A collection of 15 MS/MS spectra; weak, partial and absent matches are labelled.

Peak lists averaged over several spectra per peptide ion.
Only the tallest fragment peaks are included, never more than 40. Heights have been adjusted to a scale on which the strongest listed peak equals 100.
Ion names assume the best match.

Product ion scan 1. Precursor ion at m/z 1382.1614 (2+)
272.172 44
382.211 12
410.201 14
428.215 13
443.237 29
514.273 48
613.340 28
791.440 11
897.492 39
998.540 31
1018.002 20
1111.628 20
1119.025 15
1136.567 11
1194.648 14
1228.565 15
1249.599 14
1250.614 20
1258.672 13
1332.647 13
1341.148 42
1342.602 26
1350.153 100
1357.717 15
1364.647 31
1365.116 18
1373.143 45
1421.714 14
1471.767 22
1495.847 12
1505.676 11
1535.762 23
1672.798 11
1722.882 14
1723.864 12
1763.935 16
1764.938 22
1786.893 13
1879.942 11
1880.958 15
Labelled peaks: 272.172 = y2, 410.201 = b5-H2O, 428.215 = b5, 443.237 = y4, 514.273 = y5, 613.340 = y6, 897.492 = y9, 998.540 = y10, 1018.002 = y19++, 1111.628 = y11, 1119.025 = y21++, 1194.648 = y12-CH4SO, 1228.565 = b13, 1258.672 = y12, 1342.602 = b14, 1350.153 = precursor-CH4SO++, 1357.717 = y13-CH4SO, 1373.143 = precursor-H2O++, 1421.714 = y13, 1471.767 = y14-CH4SO, 1505.676 = b15, 1535.762 = y14, 1672.798 = y15, 1722.882 = y17-CH4SO, 1723.864 = y17-CH4SO M+1, 1786.893 = y17
Proposed peptide: EAGGIVSDFTGGHNYM[Oxidation]LTGNIVAGNPR
Match probability: 99%
Bond coverage: 15 of 26; Taxon: Escherichia coli

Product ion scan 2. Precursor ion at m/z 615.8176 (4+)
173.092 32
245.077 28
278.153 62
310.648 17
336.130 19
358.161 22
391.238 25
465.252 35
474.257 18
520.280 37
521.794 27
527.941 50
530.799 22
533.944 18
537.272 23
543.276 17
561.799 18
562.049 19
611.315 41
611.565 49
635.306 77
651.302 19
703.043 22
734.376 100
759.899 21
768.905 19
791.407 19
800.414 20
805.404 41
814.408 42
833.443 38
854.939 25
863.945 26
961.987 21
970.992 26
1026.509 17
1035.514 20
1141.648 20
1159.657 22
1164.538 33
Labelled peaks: 245.077 = DE internal, 278.153 = y2, 310.648 = b5-H2O++, 336.130 = b3-H2O, 358.161 = DEL internal, 391.238 = y3, 465.252 = b8-H2O++, 474.257 = b8++, 520.280 = y4, 521.794 = b9-H2O++, 530.799 = b9++, 543.276 = b15+++, 561.799 = y20++++, 562.049 = y20++++ M+1, 611.315 = precursor-H2O++++, 611.565 = precursor-NH3++++, 635.306 = y5, 651.302 = y12++, 703.043 = y19+++, 734.376 = y6, 805.404 = b15-H2O++, 814.408 = b15++, 833.443 = y7, 854.939 = b16-H2O++, 863.945 = b16++, 961.987 = b18-H2O++, 970.992 = b18++, 1026.509 = b19-H2O++, 1035.514 = b19++, 1141.648 = b10-H2O, 1159.657 = b10, 1164.538 = y11
Proposed peptide: ESHQRPLVIVHGGGC[Carbamidomethyl]VVDELMK
Match probability: 99%
Bond coverage: 12 of 21; Taxon: Escherichia coli

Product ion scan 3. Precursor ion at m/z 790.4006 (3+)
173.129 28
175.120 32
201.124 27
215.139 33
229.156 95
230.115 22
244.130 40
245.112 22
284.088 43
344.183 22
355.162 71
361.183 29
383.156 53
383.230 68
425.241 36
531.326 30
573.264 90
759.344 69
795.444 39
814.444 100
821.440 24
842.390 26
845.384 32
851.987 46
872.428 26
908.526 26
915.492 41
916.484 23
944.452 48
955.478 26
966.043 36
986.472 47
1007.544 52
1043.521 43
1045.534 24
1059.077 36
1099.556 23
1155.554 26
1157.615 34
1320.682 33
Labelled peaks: 175.120 = y1, 244.130 = AAT internal, 284.088 = b3, 344.183 = LET internal, 355.162 = a4, 383.156 = b4, 425.241 = PEVV internal, 531.326 = y5, 814.444 = y8, 915.492 = y9, 916.484 = y9 M+1, 1157.615 = y11, 1320.682 = y12
Proposed peptide: E[Glu->pyro-Glu]N[Deamidated]GVEPEVVLYLETPADAATLR
Match probability: 90%
Bond coverage: 8 of 21; Taxon: Escherichia coli

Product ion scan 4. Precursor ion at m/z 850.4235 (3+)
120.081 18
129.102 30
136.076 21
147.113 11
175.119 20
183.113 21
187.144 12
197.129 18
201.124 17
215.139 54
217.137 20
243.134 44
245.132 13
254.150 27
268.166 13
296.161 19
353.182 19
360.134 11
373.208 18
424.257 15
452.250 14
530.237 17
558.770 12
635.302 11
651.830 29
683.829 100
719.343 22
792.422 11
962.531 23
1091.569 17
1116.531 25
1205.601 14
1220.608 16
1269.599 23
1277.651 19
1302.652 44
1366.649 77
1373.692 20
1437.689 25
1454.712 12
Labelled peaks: 136.076 = imm. Y, 175.119 = y1, 215.139 = a2, 243.134 = b2, 296.161 = b3-H2O, 353.182 = b4-H2O, 360.134 = AGC[Carbamidomethyl]A internal, 452.250 = b5-H2O, 635.302 = y10++, 651.830 = y11-CH4SO++, 683.829 = y11++, 719.343 = y12++, 1205.601 = y10-CH4SO, 1269.599 = y10, 1302.652 = y11-CH4SO, 1366.649 = y11, 1373.692 = y12-CH4SO, 1437.689 = y12
Proposed peptide: ELAGVAGC[Carbamidomethyl]AVAIAPPEMYIDM[Oxidation]AKR
Match probability: 30%
Competing matches: ELAGVAGC[Carbamidomethyl]AVAIAPPEM[Oxidation]YIDMAKR (25%)
The peaks do not settle the modification site.

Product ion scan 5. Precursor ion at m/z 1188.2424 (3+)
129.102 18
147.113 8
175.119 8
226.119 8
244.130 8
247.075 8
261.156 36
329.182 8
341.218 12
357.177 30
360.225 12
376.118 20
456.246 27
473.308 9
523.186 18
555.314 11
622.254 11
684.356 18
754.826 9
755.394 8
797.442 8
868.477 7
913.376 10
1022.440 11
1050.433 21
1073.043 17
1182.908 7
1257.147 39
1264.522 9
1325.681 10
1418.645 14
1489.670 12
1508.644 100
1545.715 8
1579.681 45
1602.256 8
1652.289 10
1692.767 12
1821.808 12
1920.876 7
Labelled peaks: 129.102 = y1-H2O, 147.113 = y1, 244.130 = y2-NH3, 247.075 = b2, 261.156 = y2, 341.218 = GGIL internal, 357.177 = EGGI internal, 360.225 = y3, 376.118 = b3, 473.308 = y4, 523.186 = b4, 622.254 = b5, 913.376 = b7, 1022.440 = a8, 1050.433 = b8, 1073.043 = y21++, 1257.147 = y25++, 1325.681 = y26++, 1418.645 = b12, 1545.715 = b29++, 1602.256 = b30++
Proposed peptide: DMEFVQYHPTGLPGSGILMTEGC[Carbamidomethyl]RGEGGILVNK
Match probability: 90%
Bond coverage: 11 of 32; Taxon: Escherichia coli

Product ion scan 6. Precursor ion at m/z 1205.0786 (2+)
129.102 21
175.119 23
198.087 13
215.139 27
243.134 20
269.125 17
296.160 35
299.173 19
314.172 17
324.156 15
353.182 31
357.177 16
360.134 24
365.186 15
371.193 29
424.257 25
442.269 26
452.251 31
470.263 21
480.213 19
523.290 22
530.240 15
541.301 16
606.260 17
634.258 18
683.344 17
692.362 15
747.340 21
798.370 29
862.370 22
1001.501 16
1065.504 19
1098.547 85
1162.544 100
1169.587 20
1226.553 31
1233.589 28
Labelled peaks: 129.102 = y1-H2O, 215.139 = a2, 243.134 = b2, 296.160 = b3-H2O, 299.173 = AGVA internal, 314.172 = b3, 324.156 = PPE internal, 353.182 = b4-H2O, 360.134 = AGC[Carbamidomethyl]A internal, 365.186 = y3, 371.193 = b4, 442.269 = a5, 452.251 = b5-H2O, 470.263 = b5, 480.213 = y4, 523.290 = b6-H2O, 541.301 = b6, 634.258 = PPEM[Oxidation]Y internal, 692.362 = y6-CH4SO, 747.340 = PPEM[Oxidation]YI internal, 1065.504 = y9-CH4SO, 1162.544 = y10-CH4SO, 1226.553 = y10, 1233.589 = y11-CH4SO
Proposed peptide: ELAGVAGC[Carbamidomethyl]AVAIAPPEM[Oxidation]YIDM[Oxidation]AK
Match probability: 90%
Bond coverage: 8 of 22; Taxon: Escherichia coli

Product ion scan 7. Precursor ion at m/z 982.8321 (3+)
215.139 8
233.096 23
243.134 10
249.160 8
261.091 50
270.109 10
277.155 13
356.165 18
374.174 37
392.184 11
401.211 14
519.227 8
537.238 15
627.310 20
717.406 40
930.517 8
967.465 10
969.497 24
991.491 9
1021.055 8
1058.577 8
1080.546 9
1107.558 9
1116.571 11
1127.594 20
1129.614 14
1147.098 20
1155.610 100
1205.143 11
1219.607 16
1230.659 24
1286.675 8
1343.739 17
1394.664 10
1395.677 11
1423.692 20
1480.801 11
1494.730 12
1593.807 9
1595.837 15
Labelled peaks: 215.139 = LT internal, 233.096 = a2, 249.160 = IY-CO internal, 261.091 = b2, 270.109 = PGD internal, 277.155 = IY internal, 356.165 = b3-H2O, 374.174 = b3, 519.227 = b4-H2O, 537.238 = b4, 717.406 = y6, 930.517 = y8, 1058.577 = y9, 1129.614 = y10, 1147.098 = y21-H2O++, 1230.659 = y11, 1343.739 = y12, 1480.801 = y13, 1595.837 = y14
Proposed peptide: EMIYVPGDLFSVN[Deamidated]HLTAQNVPNLFAR
Match probability: 90%
Bond coverage: 11 of 25; Taxon: Escherichia coli

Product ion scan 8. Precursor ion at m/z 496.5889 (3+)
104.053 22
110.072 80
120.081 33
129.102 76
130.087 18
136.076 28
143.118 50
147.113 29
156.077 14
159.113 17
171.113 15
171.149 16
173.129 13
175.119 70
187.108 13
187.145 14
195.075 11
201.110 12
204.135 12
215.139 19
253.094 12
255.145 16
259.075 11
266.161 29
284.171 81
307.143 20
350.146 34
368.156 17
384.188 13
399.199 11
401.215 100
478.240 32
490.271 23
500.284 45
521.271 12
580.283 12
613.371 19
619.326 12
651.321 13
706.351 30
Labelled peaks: 104.053 = imm. M, 175.119 = y1, 201.110 = y3++, 384.188 = y3-NH3, 401.215 = y3, 500.284 = y4, 613.371 = y5
Proposed peptide: DNKLQM[Oxidation]ELVPER
Match probability: 90%
Bond coverage: 4 of 11; Taxon: Escherichia coli

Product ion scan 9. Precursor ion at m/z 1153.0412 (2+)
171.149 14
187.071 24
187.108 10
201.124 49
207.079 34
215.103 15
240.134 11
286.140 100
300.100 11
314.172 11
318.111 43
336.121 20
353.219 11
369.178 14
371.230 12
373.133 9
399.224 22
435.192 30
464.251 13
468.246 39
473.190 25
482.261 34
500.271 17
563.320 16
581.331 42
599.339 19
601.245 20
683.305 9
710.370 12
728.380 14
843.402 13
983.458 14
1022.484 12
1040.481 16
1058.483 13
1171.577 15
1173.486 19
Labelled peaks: 187.071 = b2, 187.108 = DV-CO internal, 201.124 = TV internal, 207.079 = y2, 215.103 = DV internal, 286.140 = b3, 314.172 = DVV internal, 318.111 = y3-H2O, 336.121 = y3, 371.230 = a4, 373.133 = QDE internal, 399.224 = b4, 435.192 = y4, 473.190 = DELD internal, 482.261 = b5-H2O, 500.271 = b5, 581.331 = b6-H2O, 599.339 = b6, 710.370 = b7-H2O, 728.380 = b7, 843.402 = b8, 983.458 = b10-H2O, 1040.481 = b11-H2O, 1171.577 = b12
Proposed peptide: EGVITVEDGTGLQDELDVVEGM
Match probability: 99%
Bond coverage: 11 of 21; Taxon: Escherichia coli

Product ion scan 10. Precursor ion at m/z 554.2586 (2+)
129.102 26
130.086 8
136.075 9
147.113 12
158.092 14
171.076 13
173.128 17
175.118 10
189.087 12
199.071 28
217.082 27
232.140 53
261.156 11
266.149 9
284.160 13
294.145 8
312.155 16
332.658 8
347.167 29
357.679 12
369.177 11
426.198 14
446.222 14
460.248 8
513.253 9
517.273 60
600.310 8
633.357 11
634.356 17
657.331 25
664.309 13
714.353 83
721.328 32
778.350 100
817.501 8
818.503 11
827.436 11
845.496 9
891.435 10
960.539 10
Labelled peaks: 158.092 = y1-NH3, 175.118 = y1, 189.087 = a2, 199.071 = b2-H2O, 217.082 = b2, 232.140 = y2, 312.155 = b3-H2O, 332.658 = y6++, 347.167 = y3, 369.177 = b4-H2O, 426.198 = b5-H2O, 446.222 = y9++, 460.248 = y4, 517.273 = y5, 600.310 = y6-CH4SO, 657.331 = y7-CH4SO, 664.309 = y6, 714.353 = y8-CH4SO, 721.328 = y7, 778.350 = y8, 827.436 = y9-CH4SO, 891.435 = y9
Proposed peptide: ESIGGM[Oxidation]GLDGR
Match probability: 99%
Bond coverage: 9 of 10; Taxon: Escherichia coli

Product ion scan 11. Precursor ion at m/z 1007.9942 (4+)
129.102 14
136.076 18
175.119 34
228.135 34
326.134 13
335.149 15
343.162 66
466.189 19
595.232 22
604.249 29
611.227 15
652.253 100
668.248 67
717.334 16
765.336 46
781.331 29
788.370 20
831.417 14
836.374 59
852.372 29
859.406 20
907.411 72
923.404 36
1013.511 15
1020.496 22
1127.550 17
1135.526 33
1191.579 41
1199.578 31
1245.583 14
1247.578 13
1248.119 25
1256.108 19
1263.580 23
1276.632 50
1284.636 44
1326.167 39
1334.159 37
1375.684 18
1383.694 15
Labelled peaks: 175.119 = y1, 228.135 = VQ internal, 335.149 = y2, 343.162 = VQD internal, 466.189 = y3, 595.232 = y4, 652.253 = y5, 765.336 = y6, 836.374 = y7, 907.411 = y8, 1020.496 = y9, 1135.526 = y10, 1199.578 = b21++, 1245.583 = b11, 1256.108 = b22++, 1263.580 = y11, 1334.159 = b24++, 1383.694 = b25++
Proposed peptide: ELEAAMRDDTILVSIM[Oxidation]HVNNEIGVVQDIAAIGEMC[Carbamidomethyl]R
Match probability: 65%
Competing matches: ELEAAM[Oxidation]RDDTILVSIMHVNNEIGVVQDIAAIGEMC[Carbamidomethyl]R (25%)
The peaks do not settle the modification site.
Taxon: Escherichia coli

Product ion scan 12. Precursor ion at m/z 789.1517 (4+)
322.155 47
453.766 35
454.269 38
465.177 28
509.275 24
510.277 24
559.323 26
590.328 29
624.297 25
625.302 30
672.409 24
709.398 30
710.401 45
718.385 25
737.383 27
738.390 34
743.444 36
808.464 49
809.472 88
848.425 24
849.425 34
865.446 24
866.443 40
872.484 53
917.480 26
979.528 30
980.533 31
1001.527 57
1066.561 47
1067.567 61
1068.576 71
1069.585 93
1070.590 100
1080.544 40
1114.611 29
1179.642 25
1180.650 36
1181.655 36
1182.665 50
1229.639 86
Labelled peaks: 590.328 = y6, 718.385 = y7, 917.480 = y9, 1080.544 = y10
Proposed peptide: ELNSTQPFQLLETSPQFIYQAQSGLTGR
Match probability: 60%

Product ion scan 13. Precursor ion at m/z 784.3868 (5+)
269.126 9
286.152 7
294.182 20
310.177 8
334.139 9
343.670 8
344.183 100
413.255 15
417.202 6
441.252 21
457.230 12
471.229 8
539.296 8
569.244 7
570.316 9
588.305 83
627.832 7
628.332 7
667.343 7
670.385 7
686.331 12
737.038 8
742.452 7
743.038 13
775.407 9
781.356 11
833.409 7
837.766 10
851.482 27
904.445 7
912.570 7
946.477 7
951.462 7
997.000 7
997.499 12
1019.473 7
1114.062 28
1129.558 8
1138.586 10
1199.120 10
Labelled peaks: 269.126 = b2-NH3, 286.152 = b2, 310.177 = y2, 334.139 = FAD internal, 343.670 = b6++, 417.202 = b7++, 539.296 = b5, 667.343 = y5, 686.331 = b6, 743.038 = y19+++, 781.356 = b14-NH3++, 833.409 = b7, 904.445 = b8, 946.477 = y16++, 997.000 = y17++, 997.499 = y17++ M+1, 1019.473 = b9, 1114.062 = y19++, 1199.120 = y21++
Proposed peptide: ERPGVM[Oxidation]FADM[Oxidation]ELIGIPHTIVLGDRNLDNDDIEYK
Match probability: 90%
Bond coverage: 12 of 33; Taxon: Escherichia coli

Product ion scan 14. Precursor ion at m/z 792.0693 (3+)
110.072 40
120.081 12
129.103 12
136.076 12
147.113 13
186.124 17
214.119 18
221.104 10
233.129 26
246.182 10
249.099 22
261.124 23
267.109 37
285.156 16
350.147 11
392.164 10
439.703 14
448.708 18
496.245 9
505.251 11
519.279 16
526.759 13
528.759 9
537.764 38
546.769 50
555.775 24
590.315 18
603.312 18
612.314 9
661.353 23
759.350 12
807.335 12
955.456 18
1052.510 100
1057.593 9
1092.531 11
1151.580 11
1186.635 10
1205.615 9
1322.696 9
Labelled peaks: 110.072 = imm. H, 120.081 = imm. F, 129.103 = y1-H2O, 136.076 = imm. Y, 147.113 = y1, 233.129 = PY-CO internal, 246.182 = y2, 249.099 = b2-H2O, 261.124 = PY internal, 267.109 = b2, 350.147 = b3-H2O, 392.164 = PYM internal, 439.703 = b7-H2O++, 448.708 = b7++, 496.245 = b8-H2O++, 505.251 = b8++, 519.279 = y5, 526.759 = y10++, 546.769 = b9-H2O++, 555.775 = b9++, 590.315 = y6, 603.312 = b10-H2O++, 612.314 = b10++, 661.353 = y7, 759.350 = b6, 955.456 = y9, 1052.510 = y10, 1092.531 = b9-H2O, 1151.580 = y11, 1205.615 = b10-H2O, 1322.696 = b11
Proposed peptide: EHTLFMHLTLVPYMAASGEVK
Match probability: 99%
Bond coverage: 13 of 20; Taxon: Escherichia coli

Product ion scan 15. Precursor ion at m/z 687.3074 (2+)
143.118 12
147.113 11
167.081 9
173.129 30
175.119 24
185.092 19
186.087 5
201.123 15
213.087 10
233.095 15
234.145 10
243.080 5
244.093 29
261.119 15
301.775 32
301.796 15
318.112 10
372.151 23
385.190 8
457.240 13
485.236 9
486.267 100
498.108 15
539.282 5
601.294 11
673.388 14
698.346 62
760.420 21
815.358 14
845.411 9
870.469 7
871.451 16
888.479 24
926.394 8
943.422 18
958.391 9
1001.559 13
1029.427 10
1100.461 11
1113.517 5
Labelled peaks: 147.113 = y1, 233.095 = a2, 234.145 = y2, 243.080 = b2-H2O, 318.112 = b3, 539.282 = y5, 815.358 = y7, 926.394 = y8-NH3, 943.422 = y8, 1113.517 = y10
Proposed peptide: EMGLQEM[Oxidation]TGFSK
Match probability: 90%
Bond coverage: 7 of 11; Taxon: Escherichia coli

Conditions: The origin of the sample is Escherichia coli. The technique used to fragment the peptides was HCD.